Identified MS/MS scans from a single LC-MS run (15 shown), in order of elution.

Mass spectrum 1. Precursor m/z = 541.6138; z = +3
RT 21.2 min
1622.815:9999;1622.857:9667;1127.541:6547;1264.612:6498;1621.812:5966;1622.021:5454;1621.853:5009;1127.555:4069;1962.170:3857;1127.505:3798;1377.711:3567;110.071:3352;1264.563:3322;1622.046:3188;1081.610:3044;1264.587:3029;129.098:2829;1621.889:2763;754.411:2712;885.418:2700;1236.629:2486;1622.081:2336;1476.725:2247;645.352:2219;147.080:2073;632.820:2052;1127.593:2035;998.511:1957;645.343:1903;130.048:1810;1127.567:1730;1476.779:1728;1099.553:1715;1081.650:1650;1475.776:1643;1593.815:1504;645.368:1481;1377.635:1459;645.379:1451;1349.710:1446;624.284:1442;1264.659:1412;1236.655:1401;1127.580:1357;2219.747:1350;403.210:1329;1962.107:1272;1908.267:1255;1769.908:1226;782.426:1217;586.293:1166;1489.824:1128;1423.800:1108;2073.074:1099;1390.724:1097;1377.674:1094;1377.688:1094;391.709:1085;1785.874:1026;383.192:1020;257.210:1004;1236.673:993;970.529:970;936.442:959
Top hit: NRFLNHCLEHLVQ (0.99)
Molecular formula: C71H111N23O19S
Protein: Cytokine receptor common subunit gamma (IL2RG, P31785)
Peaks accounted for: 147.080 is y1, 645.343 is b5, 782.426 is b6, 391.709 is b6(2+), 885.418 is b7, 998.511 is b8, 1127.541 is b9, 1264.612 is b10, 632.820 is b10(2+), 1377.688 is b11, 1476.779 is b12, 130.048 is y1-NH3, 383.192 is b6-NH3(2+), 624.284 is b10-NH3(2+), 754.411 is a6, 1099.553 is a9, 1236.629 is a10, 1349.710 is a11, 1622.857 is parent, 110.071 is immonium H

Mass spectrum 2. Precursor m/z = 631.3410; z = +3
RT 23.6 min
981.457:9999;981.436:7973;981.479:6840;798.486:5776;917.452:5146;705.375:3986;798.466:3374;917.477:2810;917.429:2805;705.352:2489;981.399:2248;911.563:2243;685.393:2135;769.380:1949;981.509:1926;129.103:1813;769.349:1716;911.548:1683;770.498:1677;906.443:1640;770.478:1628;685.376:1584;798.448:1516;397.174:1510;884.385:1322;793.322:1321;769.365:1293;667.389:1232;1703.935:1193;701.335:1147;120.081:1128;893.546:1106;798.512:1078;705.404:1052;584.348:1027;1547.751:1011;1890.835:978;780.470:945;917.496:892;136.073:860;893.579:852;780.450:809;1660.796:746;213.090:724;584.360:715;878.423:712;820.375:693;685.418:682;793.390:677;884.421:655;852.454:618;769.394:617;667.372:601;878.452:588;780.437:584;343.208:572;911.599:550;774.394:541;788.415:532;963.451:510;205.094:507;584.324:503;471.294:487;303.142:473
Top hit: VDLKQTIIPDYRNM(+15.99)IG (0.90)
Molecular formula: C83H138N22O26S
Peaks accounted for: 769.365 is y6, 884.385 is y7, 981.436 is y8, 584.348 is b5, 685.393 is b6, 343.208 is b6(2+), 798.466 is b7, 911.563 is b8, 1703.935 is b14, 852.454 is b14(2+), 705.375 is y6-CH4SO, 917.452 is y8-CH4SO, 963.451 is y8-H2O, 1547.751 is y13-NH3, 774.394 is y13-NH3(2+), 667.372 is b6-H2O, 780.470 is b7-H2O, 893.546 is b8-H2O, 770.478 is a7, 471.294 is internal-LKQT, 136.073 is immonium Y

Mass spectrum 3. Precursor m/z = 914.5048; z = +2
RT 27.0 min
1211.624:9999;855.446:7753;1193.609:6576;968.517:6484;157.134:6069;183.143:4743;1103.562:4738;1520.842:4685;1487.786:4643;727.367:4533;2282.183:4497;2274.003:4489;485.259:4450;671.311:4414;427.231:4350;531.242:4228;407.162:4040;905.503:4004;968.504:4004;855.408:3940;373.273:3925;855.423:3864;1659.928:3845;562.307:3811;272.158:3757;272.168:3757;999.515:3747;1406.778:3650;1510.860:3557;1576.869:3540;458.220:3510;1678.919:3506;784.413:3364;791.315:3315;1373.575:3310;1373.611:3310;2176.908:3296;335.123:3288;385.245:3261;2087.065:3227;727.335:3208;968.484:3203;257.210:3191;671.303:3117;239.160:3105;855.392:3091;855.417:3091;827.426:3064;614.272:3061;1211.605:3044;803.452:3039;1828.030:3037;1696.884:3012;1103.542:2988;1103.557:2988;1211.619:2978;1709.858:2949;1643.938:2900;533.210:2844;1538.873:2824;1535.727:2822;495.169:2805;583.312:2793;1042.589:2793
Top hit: AINQYHQLKDITLGTL (0.99)
Molecular formula: C82H134N22O25
Protein: Mucolipin-2 (MCOLN2, Q8IZK6)
Peaks accounted for: 1643.938 is y14, 427.231 is b4, 727.367 is b6, 855.408 is b7, 968.504 is b8, 1211.619 is b10, 1538.873 is b13, 1696.884 is b15, 272.158 is y3-H2O, 385.245 is y4-H2O, 1193.609 is b10-H2O, 1520.842 is b13-H2O, 1678.919 is b15-H2O, 157.134 is a2, 827.426 is a7, 1510.860 is a13, 905.503 is parent-H2O(2+), 1828.030 is parent

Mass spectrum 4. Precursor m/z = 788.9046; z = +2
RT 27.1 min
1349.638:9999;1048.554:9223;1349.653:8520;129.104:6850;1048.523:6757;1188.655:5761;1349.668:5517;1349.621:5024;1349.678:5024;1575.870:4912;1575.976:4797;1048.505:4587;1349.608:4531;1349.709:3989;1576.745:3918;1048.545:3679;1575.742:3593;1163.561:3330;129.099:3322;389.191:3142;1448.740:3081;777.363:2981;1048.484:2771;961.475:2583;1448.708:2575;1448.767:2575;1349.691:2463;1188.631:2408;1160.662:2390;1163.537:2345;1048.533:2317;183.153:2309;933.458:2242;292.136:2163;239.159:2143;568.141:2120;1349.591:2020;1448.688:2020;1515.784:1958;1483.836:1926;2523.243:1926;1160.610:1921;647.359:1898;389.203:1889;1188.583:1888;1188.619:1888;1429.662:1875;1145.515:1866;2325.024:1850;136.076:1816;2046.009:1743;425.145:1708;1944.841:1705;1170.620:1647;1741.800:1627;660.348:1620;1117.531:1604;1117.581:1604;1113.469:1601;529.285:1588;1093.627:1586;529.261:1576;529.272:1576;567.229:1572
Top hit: KVWDGTRTPFPSW (0.90)
Molecular formula: C75H105N19O19
Protein: Protection of telomeres protein 1 (POT1, Q9NUX5)
Peaks accounted for: 292.136 is y2, 389.191 is y3, 1048.523 is y9, 1163.537 is y10, 1349.621 is y11, 1448.688 is y12, 529.272 is b4, 1188.619 is b10, 1145.515 is y10-H2O, 1170.620 is b10-H2O, 1160.610 is a10

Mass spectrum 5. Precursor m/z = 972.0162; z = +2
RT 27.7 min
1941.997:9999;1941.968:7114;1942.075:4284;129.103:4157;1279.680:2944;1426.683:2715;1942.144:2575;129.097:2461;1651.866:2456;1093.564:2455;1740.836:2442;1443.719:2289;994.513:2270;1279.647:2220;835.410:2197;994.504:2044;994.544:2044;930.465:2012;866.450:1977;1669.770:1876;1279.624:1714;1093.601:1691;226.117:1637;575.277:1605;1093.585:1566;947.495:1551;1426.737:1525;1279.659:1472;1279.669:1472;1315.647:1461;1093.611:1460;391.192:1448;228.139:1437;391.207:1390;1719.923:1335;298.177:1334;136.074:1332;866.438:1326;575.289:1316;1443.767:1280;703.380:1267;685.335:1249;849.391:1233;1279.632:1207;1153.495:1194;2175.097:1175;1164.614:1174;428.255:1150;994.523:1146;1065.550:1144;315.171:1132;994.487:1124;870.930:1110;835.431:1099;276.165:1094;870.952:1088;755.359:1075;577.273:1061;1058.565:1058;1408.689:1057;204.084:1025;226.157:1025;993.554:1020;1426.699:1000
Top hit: KPSINYYQVADFKDALA (0.90)
Molecular formula: C90H135N21O27
Protein: Ribonuclease T2 (RNASET2, O00584)
Peaks accounted for: 226.157 is b2, 703.380 is b6, 866.438 is b7, 994.504 is b8, 1093.564 is b9, 1164.614 is b10, 1279.632 is b11, 1426.699 is b12, 835.410 is b14(2+), 1740.836 is b15, 870.930 is b15(2+), 849.391 is b7-NH3, 1408.689 is b12-H2O, 298.177 is internal-PSI, 315.171 is internal-SIN, 391.192 is internal-INY, 428.255 is internal-KDAL, 575.277 is internal-PSINY, 136.074 is immonium Y

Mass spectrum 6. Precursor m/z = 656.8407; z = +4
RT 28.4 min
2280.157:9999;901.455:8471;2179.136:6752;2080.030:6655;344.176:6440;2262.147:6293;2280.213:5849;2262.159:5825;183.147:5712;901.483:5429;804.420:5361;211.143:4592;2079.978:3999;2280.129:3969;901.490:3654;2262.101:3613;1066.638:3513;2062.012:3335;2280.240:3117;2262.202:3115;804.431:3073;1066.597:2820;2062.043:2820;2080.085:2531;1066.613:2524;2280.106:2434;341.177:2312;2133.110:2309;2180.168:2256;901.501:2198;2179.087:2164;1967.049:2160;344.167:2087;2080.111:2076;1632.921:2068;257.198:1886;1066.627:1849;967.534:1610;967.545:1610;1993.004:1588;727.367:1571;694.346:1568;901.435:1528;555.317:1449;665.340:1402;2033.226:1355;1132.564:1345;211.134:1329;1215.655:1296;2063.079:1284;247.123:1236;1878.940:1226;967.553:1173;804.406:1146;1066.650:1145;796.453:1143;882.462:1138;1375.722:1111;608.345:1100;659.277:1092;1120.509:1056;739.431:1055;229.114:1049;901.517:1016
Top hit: LPDKTLQFVKDHPLMDDSVTPID (0.99)
Molecular formula: C117H186N28O38S
Protein: Semaphorin-4D (SEMA4D, Q92854)
Peaks accounted for: 247.123 is y2, 344.176 is y3, 211.143 is b2, 555.317 is b5, 796.453 is b7, 1632.921 is b14, 882.462 is b15(2+), 1878.940 is b16, 665.340 is b17(3+), 694.346 is b18(3+), 2180.168 is b19, 727.367 is b19(3+), 229.114 is y2-H2O, 2063.079 is b18-H2O, 1132.564 is b20-NH3(2+), 183.147 is a2

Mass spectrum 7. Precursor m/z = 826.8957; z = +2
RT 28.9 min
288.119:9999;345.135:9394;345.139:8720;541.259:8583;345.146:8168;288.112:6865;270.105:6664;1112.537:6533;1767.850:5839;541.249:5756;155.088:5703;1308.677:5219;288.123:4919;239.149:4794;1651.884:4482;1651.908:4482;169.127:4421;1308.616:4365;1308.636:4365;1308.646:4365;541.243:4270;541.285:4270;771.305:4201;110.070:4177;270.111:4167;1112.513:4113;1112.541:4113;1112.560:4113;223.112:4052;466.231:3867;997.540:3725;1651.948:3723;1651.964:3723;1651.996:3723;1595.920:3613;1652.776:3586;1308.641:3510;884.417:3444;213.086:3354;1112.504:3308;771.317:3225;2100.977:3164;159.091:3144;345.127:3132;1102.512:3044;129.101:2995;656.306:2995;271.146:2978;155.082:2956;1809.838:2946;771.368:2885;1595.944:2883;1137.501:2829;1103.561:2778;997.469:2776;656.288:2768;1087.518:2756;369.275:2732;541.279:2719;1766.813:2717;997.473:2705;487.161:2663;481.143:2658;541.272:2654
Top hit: GPHNYCVILDPVGPDG (0.90)
Molecular formula: C73H109N19O23S
Protein: Major vault protein (MVP, Q14764)
Peaks accounted for: 288.119 is y3, 345.139 is y4, 541.259 is y6, 656.288 is y7, 155.082 is b2, 771.317 is b7, 884.417 is b8, 997.473 is b9, 1112.513 is b10, 1308.641 is b12, 270.111 is y3-H2O, 1652.776 is parent, 270.105 is internal-GPD, 466.231 is internal-PVGPD, 110.070 is immonium H

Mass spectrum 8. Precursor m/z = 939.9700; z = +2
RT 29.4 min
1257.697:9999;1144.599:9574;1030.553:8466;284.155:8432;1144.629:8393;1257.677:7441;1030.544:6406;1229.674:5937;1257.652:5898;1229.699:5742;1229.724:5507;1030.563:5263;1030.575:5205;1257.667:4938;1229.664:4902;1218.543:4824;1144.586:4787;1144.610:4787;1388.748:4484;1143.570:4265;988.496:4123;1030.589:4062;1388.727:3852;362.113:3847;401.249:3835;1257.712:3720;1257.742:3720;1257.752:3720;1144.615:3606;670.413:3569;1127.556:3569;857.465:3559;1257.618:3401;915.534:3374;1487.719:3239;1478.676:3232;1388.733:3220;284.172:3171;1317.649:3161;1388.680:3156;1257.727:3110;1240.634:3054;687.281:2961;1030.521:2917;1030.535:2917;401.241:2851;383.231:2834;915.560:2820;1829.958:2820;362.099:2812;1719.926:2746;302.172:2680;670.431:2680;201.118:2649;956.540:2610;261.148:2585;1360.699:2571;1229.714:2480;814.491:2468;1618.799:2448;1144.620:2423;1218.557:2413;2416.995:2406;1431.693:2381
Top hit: STIVLRGSTDNLMDDIE (0.99)
Molecular formula: C77H131N21O31S
Protein: T-complex protein 1 subunit theta (CCT8, P50990)
Peaks accounted for: 261.148 is y2, 1478.676 is y13, 302.172 is b3, 401.241 is b4, 670.431 is b6, 814.491 is b8, 915.534 is b9, 1030.553 is b10, 1144.599 is b11, 1257.677 is b12, 1388.727 is b13, 1618.799 is b15, 284.155 is b3-H2O, 383.231 is b4-H2O, 1127.556 is b11-NH3, 1240.634 is b12-NH3, 1229.699 is a12, 362.099 is internal-MDD

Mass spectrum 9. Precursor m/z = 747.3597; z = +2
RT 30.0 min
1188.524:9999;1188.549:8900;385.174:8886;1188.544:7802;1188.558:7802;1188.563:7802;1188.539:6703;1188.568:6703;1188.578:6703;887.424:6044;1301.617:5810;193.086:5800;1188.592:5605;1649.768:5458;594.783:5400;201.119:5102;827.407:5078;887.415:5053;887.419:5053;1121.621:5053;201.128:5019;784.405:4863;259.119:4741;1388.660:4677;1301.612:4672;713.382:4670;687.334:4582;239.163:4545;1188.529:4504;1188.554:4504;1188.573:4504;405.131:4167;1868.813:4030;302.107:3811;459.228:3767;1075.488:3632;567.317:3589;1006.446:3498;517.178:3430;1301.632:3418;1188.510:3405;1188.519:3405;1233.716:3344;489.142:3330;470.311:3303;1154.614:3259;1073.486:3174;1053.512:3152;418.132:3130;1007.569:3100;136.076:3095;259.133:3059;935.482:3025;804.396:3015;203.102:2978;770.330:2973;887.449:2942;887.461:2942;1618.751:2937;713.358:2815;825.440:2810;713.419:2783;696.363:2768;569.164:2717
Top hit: KDLINEACWDISS (0.99)
Molecular formula: C64H100N16O23S
Protein: Proliferating cell nuclear antigen (PCNA, P12004)
Peaks accounted for: 193.086 is y2, 470.311 is b4, 713.382 is b6, 784.405 is b7, 887.424 is b8, 1073.486 is b9, 1188.539 is b10, 594.783 is b10(2+), 1301.617 is b11, 1388.660 is b12, 567.317 is b5-NH3, 696.363 is b6-NH3

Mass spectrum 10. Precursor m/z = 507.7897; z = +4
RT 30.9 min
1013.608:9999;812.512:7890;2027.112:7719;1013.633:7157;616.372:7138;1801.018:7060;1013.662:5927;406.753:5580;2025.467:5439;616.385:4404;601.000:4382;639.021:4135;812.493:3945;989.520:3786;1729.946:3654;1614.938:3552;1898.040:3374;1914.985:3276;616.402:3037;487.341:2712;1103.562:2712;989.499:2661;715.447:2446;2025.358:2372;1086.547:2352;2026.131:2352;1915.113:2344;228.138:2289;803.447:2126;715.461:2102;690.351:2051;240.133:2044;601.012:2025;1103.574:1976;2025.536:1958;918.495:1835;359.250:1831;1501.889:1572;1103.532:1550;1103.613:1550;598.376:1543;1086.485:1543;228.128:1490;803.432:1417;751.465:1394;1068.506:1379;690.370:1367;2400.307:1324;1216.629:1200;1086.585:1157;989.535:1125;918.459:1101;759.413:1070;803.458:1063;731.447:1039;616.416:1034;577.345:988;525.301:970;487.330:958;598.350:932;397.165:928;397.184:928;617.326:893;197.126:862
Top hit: LNADLFRGTLDPVEKALR (0.99)
Molecular formula: C90H150N26O27
Protein: Heat shock cognate 71 kDa protein (HSPA8, P11142)
Peaks accounted for: 359.250 is y3, 487.330 is y4, 616.372 is y5, 715.447 is y6, 812.493 is y7, 406.753 is y7(2+), 1501.889 is y13, 1614.938 is y14, 1729.946 is y15, 577.345 is y15(3+), 1801.018 is y16, 601.000 is y16(3+), 1914.985 is y17, 639.021 is y17(3+), 228.138 is b2, 1216.629 is b11, 598.376 is y5-H2O, 1898.040 is y17-NH3, 397.165 is b4-NH3, 918.495 is b17-H2O(2+), 525.301 is internal-PVEKA

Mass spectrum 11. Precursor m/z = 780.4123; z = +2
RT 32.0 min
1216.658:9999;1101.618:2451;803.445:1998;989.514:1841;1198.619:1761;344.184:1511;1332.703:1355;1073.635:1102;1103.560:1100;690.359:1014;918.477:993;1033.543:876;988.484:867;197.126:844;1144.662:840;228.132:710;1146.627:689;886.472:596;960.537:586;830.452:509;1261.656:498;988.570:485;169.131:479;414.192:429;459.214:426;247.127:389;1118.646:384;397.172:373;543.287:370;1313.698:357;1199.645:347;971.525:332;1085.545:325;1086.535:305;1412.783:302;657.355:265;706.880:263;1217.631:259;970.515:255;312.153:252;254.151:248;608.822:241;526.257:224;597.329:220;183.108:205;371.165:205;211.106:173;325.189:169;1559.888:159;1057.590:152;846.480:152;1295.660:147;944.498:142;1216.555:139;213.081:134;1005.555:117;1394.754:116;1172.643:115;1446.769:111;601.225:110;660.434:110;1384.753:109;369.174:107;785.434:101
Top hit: LNADLFRGTLDPVE (0.99)
Molecular formula: C69H110N18O23
Protein: Heat shock cognate 71 kDa protein (HSPA8, P11142)
Peaks accounted for: 247.127 is y2, 344.184 is y3, 459.214 is y4, 886.472 is y8, 1033.543 is y9, 1146.627 is y10, 1261.656 is y11, 1332.703 is y12, 1446.769 is y13, 228.132 is b2, 414.192 is b4, 830.452 is b7, 988.570 is b9, 1101.618 is b10, 1216.658 is b11, 608.822 is b11(2+), 1313.698 is b12, 657.355 is b12(2+), 1412.783 is b13, 706.880 is b13(2+), 211.106 is b2-NH3, 397.172 is b4-NH3, 970.515 is b9-H2O, 971.525 is b9-NH3, 1198.619 is b11-H2O, 1199.645 is b11-NH3, 1295.660 is b12-H2O, 1394.754 is b13-H2O, 960.537 is a9, 1073.635 is a10, 312.153 is internal-DPV

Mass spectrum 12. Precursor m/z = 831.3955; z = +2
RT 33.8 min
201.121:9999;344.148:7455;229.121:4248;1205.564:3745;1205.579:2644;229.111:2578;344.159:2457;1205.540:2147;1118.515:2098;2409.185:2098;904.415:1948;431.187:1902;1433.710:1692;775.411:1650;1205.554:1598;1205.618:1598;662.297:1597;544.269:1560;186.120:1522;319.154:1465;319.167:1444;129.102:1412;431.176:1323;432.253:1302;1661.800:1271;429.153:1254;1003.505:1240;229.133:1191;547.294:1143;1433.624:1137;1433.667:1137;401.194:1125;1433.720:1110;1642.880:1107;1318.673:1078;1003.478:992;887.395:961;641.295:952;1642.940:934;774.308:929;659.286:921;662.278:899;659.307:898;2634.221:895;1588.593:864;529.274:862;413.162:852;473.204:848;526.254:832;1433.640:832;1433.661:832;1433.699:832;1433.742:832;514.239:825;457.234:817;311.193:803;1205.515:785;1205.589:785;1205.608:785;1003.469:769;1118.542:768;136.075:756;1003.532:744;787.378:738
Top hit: DIDLSDVELDDLGKD (0.99)
Molecular formula: C69H112N16O31
Protein: Protein disulfide-isomerase A6 (PDIA6, Q15084)
Peaks accounted for: 319.167 is y3, 432.253 is y4, 547.294 is y5, 662.297 is y6, 775.411 is y7, 904.415 is y8, 1003.505 is y9, 1118.515 is y10, 1205.554 is y11, 1318.673 is y12, 1433.667 is y13, 229.121 is b2, 344.148 is b3, 457.234 is b4, 544.269 is b5, 659.286 is b6, 887.395 is b8, 529.274 is y5-H2O, 526.254 is b5-H2O, 641.295 is b6-H2O, 201.121 is a2, 1661.800 is parent, 431.187 is internal-DLSD

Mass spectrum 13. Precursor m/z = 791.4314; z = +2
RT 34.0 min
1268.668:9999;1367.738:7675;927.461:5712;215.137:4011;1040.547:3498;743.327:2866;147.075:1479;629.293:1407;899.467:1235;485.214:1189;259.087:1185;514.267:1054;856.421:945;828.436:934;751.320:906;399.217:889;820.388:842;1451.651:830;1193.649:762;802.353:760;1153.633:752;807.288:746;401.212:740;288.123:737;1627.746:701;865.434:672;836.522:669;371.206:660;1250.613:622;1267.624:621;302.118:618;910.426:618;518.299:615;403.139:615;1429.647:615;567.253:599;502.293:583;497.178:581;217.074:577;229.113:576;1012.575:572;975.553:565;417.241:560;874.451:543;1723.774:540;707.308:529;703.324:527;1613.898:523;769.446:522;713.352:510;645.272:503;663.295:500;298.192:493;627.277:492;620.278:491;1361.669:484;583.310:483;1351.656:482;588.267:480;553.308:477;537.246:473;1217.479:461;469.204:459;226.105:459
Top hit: IREDDNIAIIDVPV (0.99)
Molecular formula: C69H116N18O24
Protein: Integral membrane protein 2A (ITM2A, O43736)
Peaks accounted for: 215.137 is y2, 514.267 is b4, 629.293 is b5, 743.327 is b6, 856.421 is b7, 927.461 is b8, 1040.547 is b9, 1153.633 is b10, 1268.668 is b11, 1367.738 is b12, 910.426 is b8-NH3, 828.436 is a7, 899.467 is a8

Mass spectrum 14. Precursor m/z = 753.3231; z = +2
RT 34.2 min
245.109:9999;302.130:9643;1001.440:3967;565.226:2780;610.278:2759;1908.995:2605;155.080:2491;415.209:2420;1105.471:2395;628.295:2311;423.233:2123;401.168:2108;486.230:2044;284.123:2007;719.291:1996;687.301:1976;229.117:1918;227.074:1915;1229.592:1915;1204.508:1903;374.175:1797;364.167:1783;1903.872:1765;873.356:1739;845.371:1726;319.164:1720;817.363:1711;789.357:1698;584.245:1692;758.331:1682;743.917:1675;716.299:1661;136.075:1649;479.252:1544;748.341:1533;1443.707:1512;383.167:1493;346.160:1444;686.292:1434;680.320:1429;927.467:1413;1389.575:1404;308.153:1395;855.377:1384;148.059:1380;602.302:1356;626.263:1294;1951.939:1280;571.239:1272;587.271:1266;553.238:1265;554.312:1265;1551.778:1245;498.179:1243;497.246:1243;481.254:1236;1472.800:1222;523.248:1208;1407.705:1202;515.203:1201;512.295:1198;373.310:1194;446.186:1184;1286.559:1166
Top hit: GDLDDLEDSMIGPE (0.99)
Molecular formula: C61H96N14O28S
Protein: Syndecan-4 (SDC4, P31431)
Peaks accounted for: 148.059 is y1, 245.109 is y2, 302.130 is y3, 415.209 is y4, 748.341 is y7, 1105.471 is y10, 401.168 is b4, 758.331 is b7, 873.356 is b8, 1204.508 is b11, 284.123 is y3-H2O, 383.167 is b4-H2O, 498.179 is b5-H2O

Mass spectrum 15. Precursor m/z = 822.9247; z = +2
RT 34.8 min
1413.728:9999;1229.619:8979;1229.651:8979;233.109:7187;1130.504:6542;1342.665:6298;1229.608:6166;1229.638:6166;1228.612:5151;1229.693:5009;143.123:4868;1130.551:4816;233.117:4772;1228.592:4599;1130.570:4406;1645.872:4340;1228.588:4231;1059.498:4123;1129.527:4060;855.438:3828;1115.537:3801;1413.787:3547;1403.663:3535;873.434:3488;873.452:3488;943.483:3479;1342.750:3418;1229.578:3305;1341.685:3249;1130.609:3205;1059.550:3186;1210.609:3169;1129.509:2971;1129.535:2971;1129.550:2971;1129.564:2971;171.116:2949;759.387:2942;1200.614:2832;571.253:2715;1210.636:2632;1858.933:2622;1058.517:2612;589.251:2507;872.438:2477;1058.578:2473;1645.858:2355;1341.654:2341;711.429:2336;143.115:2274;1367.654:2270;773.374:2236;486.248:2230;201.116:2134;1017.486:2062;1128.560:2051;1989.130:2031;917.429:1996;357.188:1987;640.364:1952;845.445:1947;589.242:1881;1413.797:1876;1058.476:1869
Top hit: DKDTELGIADAVIAVD (0.99)
Molecular formula: C70H117N17O28
Protein: Probable carboxypeptidase X1 (CPXM1, Q96SM3)
Peaks accounted for: 233.117 is y2, 773.374 is y8, 589.242 is b5, 872.438 is b8, 943.483 is b9, 1058.517 is b10, 1129.535 is b11, 1228.612 is b12, 1341.685 is b13, 571.253 is b5-H2O, 855.438 is b8-NH3, 1210.609 is b12-H2O, 1200.614 is a12, 1229.608 is b12 isotope

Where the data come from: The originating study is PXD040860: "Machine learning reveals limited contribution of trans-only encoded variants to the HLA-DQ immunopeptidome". This sample is of Homo sapiens origin. Sample details: run type: fraction series; strain: IHW09063; material: HLA-homozygous B lymphoblastoid cells; medium: RPMI with 15% fetal bovine serum and sodium pyruvate; extract: HLA-DQ-bound peptides (SPVL3 antibody affinity eluate); fraction: RP-HPLC fraction 23. Enzyme field: none; sample not digested. Spectrometer: TripleTOF 5600.